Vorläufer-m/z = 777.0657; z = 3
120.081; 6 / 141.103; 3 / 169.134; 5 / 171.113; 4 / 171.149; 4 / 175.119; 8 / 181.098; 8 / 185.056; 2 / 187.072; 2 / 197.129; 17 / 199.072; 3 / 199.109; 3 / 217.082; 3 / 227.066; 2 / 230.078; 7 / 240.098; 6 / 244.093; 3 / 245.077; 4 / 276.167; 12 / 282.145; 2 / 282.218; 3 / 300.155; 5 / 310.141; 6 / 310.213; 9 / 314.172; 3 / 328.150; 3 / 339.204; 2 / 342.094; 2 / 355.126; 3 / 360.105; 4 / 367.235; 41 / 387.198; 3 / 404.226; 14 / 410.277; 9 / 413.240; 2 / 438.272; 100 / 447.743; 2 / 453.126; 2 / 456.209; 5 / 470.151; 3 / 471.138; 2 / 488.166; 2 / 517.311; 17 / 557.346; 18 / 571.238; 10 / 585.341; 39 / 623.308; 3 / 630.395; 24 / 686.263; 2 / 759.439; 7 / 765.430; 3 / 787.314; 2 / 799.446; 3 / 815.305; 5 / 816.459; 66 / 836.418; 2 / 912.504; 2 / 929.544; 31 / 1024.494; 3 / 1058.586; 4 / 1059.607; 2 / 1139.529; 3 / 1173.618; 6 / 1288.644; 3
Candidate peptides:
1) (+42.01)-VGIGAFPTEQDNEIGELLQTR (confidence 0.90)
Calculated monoisotopic mass: 2328.1598 Da
Precursor error: +6.7 ppm
Bond coverage: 10 of 20
Protein: Adenylosuccinate synthetase isozyme 2 (ADSS2, P30520)
Position in protein: 304-324
Species: Homo sapiens
Precursor neutral mass: 2328.175 Da
Residues whose order the peaks leave open: V1-G2, I3-N12
Fragment matches:
120.081; 6 <imm. F> / 141.103; 3 <unassigned> / 169.134; 5 <unassigned> / 171.113; 4 <a2> / 171.149; 4 <unassigned> / 175.119; 8 <y1> / 181.098; 8 <b2-18> / 185.056; 2 <unassigned> / 187.072; 2 <unassigned> / 197.129; 17 <unassigned> / 199.072; 3 <unassigned> / 199.109; 3 <b2> / 217.082; 3 <unassigned> / 227.066; 2 <unassigned> / 230.078; 7 <unassigned> / 240.098; 6 <unassigned> / 244.093; 3 <unassigned> / 245.077; 4 <unassigned> / 276.167; 12 <y2> / 282.145; 2 <internal EIG-18> / 282.218; 3 <unassigned> / 300.155; 5 <internal EIG> / 310.141; 6 <internal PTE-18> / 310.213; 9 <unassigned> / 314.172; 3 <unassigned> / 328.150; 3 <internal PTE> / 339.204; 2 <unassigned> / 342.094; 2 <unassigned> / 355.126; 3 <unassigned> / 360.105; 4 <unassigned> / 367.235; 41 <unassigned> / 387.198; 3 <y3-17> / 404.226; 14 <y3> / 410.277; 9 <unassigned> / 413.240; 2 <internal IGEL> / 438.272; 100 <unassigned> / 447.743; 2 <unassigned> / 453.126; 2 <unassigned> / 456.209; 5 <internal PTEQ> / 470.151; 3 <unassigned> / 471.138; 2 <unassigned> / 488.166; 2 <unassigned> / 517.311; 17 <y4> / 557.346; 18 <unassigned> / 571.238; 10 <internal PTEQD> / 585.341; 39 <unassigned> / 623.308; 3 <unassigned> / 630.395; 24 <y5> / 686.263; 2 <unassigned> / 759.439; 7 <y6> / 765.430; 3 <unassigned> / 787.314; 2 <unassigned> / 799.446; 3 <unassigned> / 815.305; 5 <unassigned> / 816.459; 66 <y7> / 836.418; 2 <unassigned> / 912.504; 2 <unassigned> / 929.544; 31 <y8> / 1024.494; 3 <unassigned> / 1058.586; 4 <y9> / 1059.607; 2 <unassigned> / 1139.529; 3 <unassigned> / 1173.618; 6 <unassigned> / 1288.644; 3 <unassigned>

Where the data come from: The analysed material came from Homo sapiens. Digested with trypsin. Fragmentation was carried out by HCD.